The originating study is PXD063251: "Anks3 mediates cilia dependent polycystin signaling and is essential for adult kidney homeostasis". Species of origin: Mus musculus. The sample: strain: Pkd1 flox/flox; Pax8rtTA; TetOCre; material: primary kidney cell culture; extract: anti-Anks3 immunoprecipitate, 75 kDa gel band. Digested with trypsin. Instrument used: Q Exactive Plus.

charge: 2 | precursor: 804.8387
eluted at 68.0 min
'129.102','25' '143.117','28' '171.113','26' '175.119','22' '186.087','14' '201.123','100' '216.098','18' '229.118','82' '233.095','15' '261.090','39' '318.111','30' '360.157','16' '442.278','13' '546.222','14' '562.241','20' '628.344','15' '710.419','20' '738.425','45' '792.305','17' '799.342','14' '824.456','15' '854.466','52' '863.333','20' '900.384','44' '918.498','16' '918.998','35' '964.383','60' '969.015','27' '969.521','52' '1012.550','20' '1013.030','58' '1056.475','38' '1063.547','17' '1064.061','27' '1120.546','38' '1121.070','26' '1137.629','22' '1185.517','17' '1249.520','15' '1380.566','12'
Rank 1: DIMEGVTADDHMM[Oxidation]K (0.55); alternatively DIMEGVTADDHM[Oxidation]MK (0.45)
Positional isomers that this scan does not fully resolve.
Measured neutral mass: 1607.663 Da
What each peak is (best match):
y4 562.241
y6 792.305
y7 863.333
y8 964.383
y11 1249.520
y12 1380.566
b2 229.118
b3 360.157
b5 546.222
y1-H2O 129.102
y7-CH4SO 799.342
y8-CH4SO 900.384
y10-CH4SO 1056.475
y11-CH4SO 1185.517
a2 201.123
internal MEG 318.111